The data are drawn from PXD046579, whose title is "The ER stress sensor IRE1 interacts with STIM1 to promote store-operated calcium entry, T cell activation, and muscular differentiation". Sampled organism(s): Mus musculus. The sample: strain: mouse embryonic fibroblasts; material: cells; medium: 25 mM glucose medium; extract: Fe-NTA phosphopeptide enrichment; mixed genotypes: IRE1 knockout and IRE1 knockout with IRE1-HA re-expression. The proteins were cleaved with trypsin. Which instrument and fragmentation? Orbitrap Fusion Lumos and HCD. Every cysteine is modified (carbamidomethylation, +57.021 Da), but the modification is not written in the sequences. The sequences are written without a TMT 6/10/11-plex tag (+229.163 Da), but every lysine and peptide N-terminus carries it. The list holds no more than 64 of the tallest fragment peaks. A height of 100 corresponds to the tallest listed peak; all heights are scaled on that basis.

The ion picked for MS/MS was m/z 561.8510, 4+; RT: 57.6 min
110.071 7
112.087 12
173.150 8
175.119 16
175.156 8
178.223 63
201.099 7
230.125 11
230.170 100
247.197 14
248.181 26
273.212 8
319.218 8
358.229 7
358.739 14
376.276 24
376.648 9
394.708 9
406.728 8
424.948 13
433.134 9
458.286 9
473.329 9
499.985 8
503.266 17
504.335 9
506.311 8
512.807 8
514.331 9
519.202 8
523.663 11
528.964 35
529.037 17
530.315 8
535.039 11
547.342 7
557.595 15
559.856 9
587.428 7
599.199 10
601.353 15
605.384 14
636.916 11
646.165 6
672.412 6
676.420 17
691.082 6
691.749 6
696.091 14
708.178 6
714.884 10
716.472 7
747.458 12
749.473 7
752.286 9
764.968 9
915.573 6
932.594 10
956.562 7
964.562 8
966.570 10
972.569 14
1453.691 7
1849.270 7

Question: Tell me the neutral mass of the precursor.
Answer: 2243.375 Da, obtained as 4 × (m/z − 1.00728).

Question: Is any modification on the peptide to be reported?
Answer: No, none to report.

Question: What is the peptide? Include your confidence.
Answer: KEAQKPQAATQK (0.99)

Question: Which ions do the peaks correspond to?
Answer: 376.276 y1; 504.335 y2; 605.384 y3; 676.420 y4; 747.458 y5; 972.569 y7; 764.968 y10^2; 587.428 b1; 716.472 b2; 358.739 b2^2; 915.573 b4; 458.286 b4^2; 636.916 b5^2; 424.948 b5^3; 749.473 b7^2; 499.985 b7^3; 523.663 b8^3; 547.342 b9^3; 557.595 parent-NH3^4; 230.170 tag ion

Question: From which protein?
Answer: SURP and G-patch domain-containing protein 1 (Sugp1, Q8CH02), residues 239 to 250.